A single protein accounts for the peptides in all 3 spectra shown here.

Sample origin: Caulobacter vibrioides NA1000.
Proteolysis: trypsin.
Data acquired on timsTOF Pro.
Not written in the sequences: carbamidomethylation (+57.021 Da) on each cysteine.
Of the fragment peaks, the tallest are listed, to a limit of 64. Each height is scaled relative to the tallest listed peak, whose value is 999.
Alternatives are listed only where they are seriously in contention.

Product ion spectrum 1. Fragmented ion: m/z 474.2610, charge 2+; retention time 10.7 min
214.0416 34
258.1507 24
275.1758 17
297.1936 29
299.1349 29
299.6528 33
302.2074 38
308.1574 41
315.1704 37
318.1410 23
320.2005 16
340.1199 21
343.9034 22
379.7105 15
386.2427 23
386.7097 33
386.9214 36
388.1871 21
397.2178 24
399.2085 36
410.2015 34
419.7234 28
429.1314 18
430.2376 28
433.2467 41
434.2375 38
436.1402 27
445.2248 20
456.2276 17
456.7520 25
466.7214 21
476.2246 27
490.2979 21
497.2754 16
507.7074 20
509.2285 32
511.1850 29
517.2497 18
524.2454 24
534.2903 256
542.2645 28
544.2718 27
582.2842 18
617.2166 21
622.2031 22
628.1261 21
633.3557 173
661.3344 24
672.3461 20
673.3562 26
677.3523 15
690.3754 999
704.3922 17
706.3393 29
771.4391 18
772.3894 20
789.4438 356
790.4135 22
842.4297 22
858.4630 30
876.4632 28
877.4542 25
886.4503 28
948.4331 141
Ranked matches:
1. ASVGVTNTAK: very strong, 99%
Interpreted peaks:
433.2467  y4
534.2903  y5
633.3557  y6
690.3754  y7
789.4438  y8
876.4632  y9
315.1704  b4
673.3562  y7-NH3
771.4391  y8-H2O
386.7097  y8-NH3^2
858.4630  y9-H2O
430.2376  y9-NH3^2
497.2754  b6-H2O

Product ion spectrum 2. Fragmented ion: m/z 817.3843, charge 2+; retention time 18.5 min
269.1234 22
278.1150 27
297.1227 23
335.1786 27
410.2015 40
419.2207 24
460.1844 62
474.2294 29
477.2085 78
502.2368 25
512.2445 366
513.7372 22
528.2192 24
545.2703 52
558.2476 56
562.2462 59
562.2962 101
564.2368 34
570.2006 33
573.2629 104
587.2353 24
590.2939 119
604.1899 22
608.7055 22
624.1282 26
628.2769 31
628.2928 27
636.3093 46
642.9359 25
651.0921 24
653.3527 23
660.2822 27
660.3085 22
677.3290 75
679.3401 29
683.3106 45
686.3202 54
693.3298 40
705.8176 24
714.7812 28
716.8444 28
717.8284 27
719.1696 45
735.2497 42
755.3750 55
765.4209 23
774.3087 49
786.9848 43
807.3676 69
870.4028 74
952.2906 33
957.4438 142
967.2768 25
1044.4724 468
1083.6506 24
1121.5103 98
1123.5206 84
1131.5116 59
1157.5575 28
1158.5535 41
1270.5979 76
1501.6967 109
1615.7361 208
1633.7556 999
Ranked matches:
1. AGAYNLSSDSRPPNAN: very strong, 99%
Interpreted peaks:
512.2445  y5
755.3750  y7
870.4028  y8
957.4438  y9
1044.4724  y10
1157.5575  y11
636.3093  y12^2
717.8284  y13^2
477.2085  b5
590.2939  b6
677.3290  b7
1501.6967  b15
513.7372  y10-H2O^2
460.1844  b5-NH3
573.2629  b6-NH3
660.3085  b7-NH3
562.2962  a6
1633.7556  prec

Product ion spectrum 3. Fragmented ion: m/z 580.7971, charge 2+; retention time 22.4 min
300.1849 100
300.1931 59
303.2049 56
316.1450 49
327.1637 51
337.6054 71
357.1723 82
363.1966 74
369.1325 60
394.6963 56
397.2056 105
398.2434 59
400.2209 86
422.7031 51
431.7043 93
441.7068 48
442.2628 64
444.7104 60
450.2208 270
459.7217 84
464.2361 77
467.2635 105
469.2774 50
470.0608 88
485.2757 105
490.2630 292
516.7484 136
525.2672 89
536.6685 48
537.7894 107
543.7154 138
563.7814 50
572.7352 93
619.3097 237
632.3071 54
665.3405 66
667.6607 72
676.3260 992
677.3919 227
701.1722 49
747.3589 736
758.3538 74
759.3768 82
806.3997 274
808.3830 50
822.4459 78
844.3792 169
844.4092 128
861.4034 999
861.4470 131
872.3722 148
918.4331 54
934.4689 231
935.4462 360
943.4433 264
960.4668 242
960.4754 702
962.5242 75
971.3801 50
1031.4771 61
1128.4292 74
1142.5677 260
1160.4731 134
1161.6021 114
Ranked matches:
1. SLVNAGEESVR: very strong, 99%
Interpreted peaks:
490.2630  y4
619.3097  y5
676.3260  y6
747.3589  y7
861.4034  y8
960.4754  y9
300.1931  b3
485.2757  b5
844.3792  y8-NH3
943.4433  y9-NH3
397.2056  b4-NH3
467.2635  b5-H2O
525.2672  b6-NH3
398.2434  LVNA internal

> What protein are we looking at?
TonB-dependent receptor (CCNA_01042, A0A0H3C705).

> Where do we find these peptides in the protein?
AGAYNLSSDSRPPNAN (581-596), SLVNAGEESVR (646-656), ASVGVTNTAK (774-783).

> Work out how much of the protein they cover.
Of 831 residues, they cover 37 (4%).